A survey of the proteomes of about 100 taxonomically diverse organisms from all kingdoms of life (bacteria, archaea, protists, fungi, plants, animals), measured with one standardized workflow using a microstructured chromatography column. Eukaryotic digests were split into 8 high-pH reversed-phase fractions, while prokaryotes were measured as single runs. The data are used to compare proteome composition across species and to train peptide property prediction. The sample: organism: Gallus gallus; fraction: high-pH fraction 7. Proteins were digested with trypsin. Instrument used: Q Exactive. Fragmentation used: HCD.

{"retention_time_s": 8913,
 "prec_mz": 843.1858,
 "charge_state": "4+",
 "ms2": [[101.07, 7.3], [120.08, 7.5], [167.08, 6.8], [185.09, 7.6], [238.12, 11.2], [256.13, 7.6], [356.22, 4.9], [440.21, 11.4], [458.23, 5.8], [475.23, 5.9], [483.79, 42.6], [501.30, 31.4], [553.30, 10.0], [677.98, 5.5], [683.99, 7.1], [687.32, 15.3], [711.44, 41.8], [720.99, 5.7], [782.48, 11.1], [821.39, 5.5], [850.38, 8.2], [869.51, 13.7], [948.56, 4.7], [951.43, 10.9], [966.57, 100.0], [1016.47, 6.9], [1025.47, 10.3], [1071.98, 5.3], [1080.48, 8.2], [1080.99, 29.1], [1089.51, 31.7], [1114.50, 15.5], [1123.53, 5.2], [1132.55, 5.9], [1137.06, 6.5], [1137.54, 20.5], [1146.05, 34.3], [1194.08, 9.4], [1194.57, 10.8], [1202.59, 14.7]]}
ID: QLEHANQQSGFSDAALHNTQLLPSAPLPTVGK [0.90]
PTMs: none
Formula: C147H233N43O48
Calculated monoisotopic mass: 3368.7113 Da
Precursor error: +0.8 ppm
Backbone bonds with an ion: 10 of 31
From protein: G protein pathway suppressor 2 (GPS2, A0A8V0WZU1)
Protein's organism: Gallus gallus
Fragment ions: 101.07: a1; 120.08: imm. F; 167.08: int. PS-18; 185.09: int. PS; 238.12: int. PSA-18; 256.13: int. PSA; 356.22: y7^2+; 475.23: b8^2+; 483.79: y10^2+; 501.30: y5; 683.99: b19^3+; 711.44: y7; 782.48: y8; 821.39: b7; 869.51: y9; 948.56: y10-18; 966.57: y10; 1016.47: b19-18^2+; 1025.47: b19^2+; 1080.99: b20-17^2+; 1089.51: b20^2+; 1137.54: b21-17^2+; 1146.05: b21^2+; 1194.08: b22-17^2+; 1202.59: b22^2+